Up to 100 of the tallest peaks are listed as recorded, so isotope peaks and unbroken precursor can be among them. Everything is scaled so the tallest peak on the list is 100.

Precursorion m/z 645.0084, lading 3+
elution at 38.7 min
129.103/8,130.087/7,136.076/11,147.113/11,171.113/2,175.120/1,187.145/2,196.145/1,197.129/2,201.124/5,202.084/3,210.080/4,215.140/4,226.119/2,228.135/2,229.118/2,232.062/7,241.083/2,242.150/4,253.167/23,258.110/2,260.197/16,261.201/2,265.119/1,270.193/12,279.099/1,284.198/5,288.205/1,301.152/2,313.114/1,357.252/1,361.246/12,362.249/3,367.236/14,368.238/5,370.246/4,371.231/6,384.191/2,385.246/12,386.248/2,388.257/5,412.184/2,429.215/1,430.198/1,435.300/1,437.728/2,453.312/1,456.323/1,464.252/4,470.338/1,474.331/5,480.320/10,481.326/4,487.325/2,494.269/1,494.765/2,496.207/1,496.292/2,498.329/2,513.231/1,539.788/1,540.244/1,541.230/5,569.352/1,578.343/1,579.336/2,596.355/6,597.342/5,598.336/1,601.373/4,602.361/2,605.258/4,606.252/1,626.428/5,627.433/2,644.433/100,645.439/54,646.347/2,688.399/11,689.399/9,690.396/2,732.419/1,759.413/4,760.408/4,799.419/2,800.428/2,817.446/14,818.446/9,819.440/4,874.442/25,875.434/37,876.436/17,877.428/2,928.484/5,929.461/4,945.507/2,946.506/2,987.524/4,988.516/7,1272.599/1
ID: LRPQ(+0.98)TYDLQESNVQLK
ID confidence: 0.95
Runners-up: none close
PTMs: deamidation on Q4
Formula: C84H137N23O29
Monoisotopic mass: 1931.9953 Da
Matched intensity: 43%
Protein's organism: Homo sapiens
Explained peaks: y1-18 (129.103), y1-17 (130.087), imm. Y (136.076), y1 (147.113), b3-18^2+ (175.120), int. DL-28 (201.124), int. SN (202.084), int. VQ (228.135), int. DL (229.118), int. LQ (242.150), b2-17 (253.167), int. QE (258.110), y2 (260.197), y2 13C (261.201), int. TY (265.119), b2 (270.193), int. YD (279.099), int. SNV (301.152), y3-18 (370.246), y3-17 (371.231), y3 (388.257), b7-18^2+ (429.215), int. ESNV (430.198), y8-18^2+ (464.252), y4 (487.325), b8^2+ (494.765), b4 (496.292), b5-18 (579.336), b5 (597.342), y5 (601.373), y6 (688.399), y6 13C (689.399), b6 (760.408), y7-18 (799.419), y7-17 (800.428), y7 (817.446), y7 13C (818.446), b7 (875.434), b7 13C (876.436), y8-17 (928.484), y8 (945.507), y8 13C (946.506), b8 (988.516)

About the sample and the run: Sample: Homo sapiens. The sample was digested using trypsin. Method used for fragmentation: HCD.